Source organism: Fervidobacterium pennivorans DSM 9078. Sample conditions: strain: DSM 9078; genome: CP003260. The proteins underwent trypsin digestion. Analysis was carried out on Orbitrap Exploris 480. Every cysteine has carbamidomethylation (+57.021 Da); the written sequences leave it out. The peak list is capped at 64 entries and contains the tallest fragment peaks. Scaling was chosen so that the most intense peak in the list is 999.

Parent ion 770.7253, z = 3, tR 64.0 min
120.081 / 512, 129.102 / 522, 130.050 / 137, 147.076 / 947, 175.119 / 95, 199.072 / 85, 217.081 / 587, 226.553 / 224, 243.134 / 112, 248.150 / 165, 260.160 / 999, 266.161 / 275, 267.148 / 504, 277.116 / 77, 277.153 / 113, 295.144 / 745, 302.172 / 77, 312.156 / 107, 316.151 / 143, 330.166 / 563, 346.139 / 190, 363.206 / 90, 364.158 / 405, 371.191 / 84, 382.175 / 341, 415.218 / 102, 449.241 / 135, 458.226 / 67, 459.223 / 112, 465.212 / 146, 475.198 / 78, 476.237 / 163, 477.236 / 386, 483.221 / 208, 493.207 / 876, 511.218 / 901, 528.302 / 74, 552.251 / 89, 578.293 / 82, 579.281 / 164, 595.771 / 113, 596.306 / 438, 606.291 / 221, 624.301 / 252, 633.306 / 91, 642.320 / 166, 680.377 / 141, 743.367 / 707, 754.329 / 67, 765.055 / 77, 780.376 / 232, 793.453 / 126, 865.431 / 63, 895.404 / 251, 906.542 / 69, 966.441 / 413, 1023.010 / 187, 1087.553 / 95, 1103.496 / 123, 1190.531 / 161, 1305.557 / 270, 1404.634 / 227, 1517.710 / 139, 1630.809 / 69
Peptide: HKSEVVLLVDSHADFWNSAR, probability 0.98
Theoretical neutral mass: 2309.1553 Da; Error: -0.5 ppm; Explained intensity: 28%; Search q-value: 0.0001; Species: Fervidobacterium pennivorans; Observed mass: 2309.154 Da; Order taken from the database: H1-K2, S3-V5, W16-A19
Peak identities: 120.081 is immonium F; 175.119 is y1; 248.150 is b2-H2O; 266.161 is b2; 316.151 is int. SEV; 382.175 is y6-NH3(2+); 415.218 is int. SEVV; 465.212 is b4-NH3; 552.251 is y9(2+); 595.771 is y10(2+); 633.306 is y5; 680.377 is b6; 765.055 is prec-NH3(3+); 780.376 is y6; 793.453 is b7; 865.431 is y15(2+); 895.404 is y7; 906.542 is b8; 966.441 is y8; 1023.010 is y18(2+); 1103.496 is y9; 1190.531 is y10; 1305.557 is y11; 1404.634 is y12; 1517.710 is y13; 1630.809 is y14